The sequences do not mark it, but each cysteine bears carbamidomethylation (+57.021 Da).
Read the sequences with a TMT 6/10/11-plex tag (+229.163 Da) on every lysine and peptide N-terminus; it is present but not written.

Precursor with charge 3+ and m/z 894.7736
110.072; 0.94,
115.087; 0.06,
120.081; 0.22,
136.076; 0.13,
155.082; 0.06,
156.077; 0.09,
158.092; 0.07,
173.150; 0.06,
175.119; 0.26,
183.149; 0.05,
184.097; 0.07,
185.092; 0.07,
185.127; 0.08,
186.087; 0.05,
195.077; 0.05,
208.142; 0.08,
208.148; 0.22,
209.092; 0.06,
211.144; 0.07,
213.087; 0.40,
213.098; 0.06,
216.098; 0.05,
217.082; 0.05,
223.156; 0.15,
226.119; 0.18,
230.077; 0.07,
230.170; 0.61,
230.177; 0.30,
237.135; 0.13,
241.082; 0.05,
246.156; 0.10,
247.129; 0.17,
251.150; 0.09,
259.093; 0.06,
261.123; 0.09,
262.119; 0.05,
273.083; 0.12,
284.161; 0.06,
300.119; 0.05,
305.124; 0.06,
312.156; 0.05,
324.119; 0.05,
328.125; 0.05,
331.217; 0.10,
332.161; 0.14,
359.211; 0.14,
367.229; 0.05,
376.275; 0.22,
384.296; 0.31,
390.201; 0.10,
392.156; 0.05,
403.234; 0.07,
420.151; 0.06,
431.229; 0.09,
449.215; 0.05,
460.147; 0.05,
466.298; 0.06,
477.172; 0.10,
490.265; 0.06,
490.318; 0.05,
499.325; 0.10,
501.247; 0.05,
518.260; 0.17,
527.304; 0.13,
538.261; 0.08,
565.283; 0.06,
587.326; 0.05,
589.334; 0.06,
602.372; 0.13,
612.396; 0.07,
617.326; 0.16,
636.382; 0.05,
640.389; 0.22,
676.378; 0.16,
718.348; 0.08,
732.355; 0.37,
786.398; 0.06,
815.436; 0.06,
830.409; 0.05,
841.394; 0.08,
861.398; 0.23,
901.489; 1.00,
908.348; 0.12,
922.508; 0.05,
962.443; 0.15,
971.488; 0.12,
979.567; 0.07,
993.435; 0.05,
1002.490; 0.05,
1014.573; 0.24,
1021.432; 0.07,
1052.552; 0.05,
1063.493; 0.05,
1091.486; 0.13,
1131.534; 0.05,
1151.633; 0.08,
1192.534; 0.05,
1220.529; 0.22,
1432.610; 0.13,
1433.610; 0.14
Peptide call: CQVDETEEPDVHLPQPYAVAR
Confidence: confident, 99%
Runners-up: none
Molecular formula: C113[13C]4H181N30[15N]O39S
Error: +1.2 ppm
Matched intensity: 47%
Cleavages seen: 15 of 20
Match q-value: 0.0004
From protein: Transmembrane protein adipocyte-associated 1 (TPRA1, Q86W33)
Taxon: Homo sapiens
Labelled peaks: {"110.07": "imm H", "136.08": "imm Y", "158.09": "y1-NH3+", "175.12": "y1+", "230.17": "whole tag", "246.16": "y2+", "312.16": "PDV internal", "332.16": "PYA internal", "390.20": "b1+", "431.23": "PYAV internal", "449.22": "PDVH internal", "490.27": "a2+", "518.26": "b2+", "589.33": "a3+", "617.33": "b3+", "676.38": "y6+", "732.36": "b4+", "861.40": "b5+", "901.49": "y8+", "962.44": "b6+", "1014.57": "y9+", "1063.49": "a7+", "1091.49": "b7+", "1151.63": "y10+", "1192.53": "a8+", "1220.53": "b8+", "1432.61": "b10+", "1433.61": "b10+ isotope"}

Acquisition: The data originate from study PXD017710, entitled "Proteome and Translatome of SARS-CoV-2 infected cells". Sample source (organism): Homo sapiens. The enzyme used for digestion was trypsin. These are HCD spectra acquired on Q Exactive HF.